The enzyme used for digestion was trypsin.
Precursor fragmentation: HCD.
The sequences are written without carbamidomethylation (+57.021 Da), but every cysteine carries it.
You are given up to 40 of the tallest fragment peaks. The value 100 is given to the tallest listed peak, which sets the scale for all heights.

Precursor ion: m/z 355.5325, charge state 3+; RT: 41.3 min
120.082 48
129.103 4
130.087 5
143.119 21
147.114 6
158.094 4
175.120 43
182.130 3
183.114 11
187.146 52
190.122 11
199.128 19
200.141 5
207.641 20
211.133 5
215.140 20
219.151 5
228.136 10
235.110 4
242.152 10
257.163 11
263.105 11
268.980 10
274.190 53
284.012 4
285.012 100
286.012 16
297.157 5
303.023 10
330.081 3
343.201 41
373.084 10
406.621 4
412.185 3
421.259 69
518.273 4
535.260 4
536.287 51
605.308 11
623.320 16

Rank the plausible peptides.
TIQVSDFVR
Estimated confidence: 0.99

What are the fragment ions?
120.082 is imm F; 158.094 is y1-NH3; 175.120 is y1; 187.146 is a2; 200.141 is int QV-CO; 211.133 is y3²⁺; 215.140 is b2; 228.136 is int QV; 235.110 is int DF-CO; 242.152 is int IQ; 257.163 is y2-NH3; 263.105 is int DF; 274.190 is y2; 343.201 is b3; 421.259 is y3; 518.273 is y4-H2O; 536.287 is y4; 605.308 is y5-H2O; 623.320 is y5